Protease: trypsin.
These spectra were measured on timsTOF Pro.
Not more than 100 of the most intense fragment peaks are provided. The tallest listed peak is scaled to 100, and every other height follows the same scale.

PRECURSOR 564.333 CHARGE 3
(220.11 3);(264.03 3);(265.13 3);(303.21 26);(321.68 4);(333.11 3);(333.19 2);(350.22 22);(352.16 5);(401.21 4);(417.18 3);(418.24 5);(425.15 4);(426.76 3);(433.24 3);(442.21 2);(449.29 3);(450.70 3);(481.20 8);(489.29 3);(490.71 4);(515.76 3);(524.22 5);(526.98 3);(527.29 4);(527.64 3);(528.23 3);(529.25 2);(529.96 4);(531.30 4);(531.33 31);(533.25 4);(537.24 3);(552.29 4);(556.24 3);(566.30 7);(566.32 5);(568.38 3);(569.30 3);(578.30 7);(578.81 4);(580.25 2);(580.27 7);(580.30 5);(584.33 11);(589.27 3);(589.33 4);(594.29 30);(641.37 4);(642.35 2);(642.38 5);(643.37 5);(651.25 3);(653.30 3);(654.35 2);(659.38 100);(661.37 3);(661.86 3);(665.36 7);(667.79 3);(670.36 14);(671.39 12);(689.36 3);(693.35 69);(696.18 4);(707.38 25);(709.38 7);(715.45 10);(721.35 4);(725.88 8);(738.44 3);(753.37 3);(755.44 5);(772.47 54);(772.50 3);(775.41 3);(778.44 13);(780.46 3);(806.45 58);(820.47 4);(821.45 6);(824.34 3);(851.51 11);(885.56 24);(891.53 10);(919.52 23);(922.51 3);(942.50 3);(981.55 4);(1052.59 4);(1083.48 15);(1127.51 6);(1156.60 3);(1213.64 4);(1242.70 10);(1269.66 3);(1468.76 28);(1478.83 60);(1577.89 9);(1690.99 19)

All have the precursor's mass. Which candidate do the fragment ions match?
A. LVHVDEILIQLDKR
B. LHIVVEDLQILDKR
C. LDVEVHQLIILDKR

Choice A (LVHVDEILIQLDKR).

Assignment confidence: high
Fragment matches: y_2+ 303.21, y_5-NH3++ 321.68, b_3+ 350.22, HVD internal 352.16, y_3-NH3+ 401.21, y_3+ 418.24, b_4+ 449.29, y_4+ 531.33, y_5-H2O+ 641.37, y_5-NH3+ 642.35, y_5+ 659.38, a_6+ 665.36, y_11++ 671.39, b_6+ 693.35, y_6-NH3+ 755.44, y_6+ 772.47, y_13-H2O++ 780.46, b_7+ 806.45, y_7+ 885.56, a_8+ 891.53, b_8+ 919.52, y_10+ 1242.70, y_12+ 1478.83, y_13+ 1577.89, parent+ 1690.99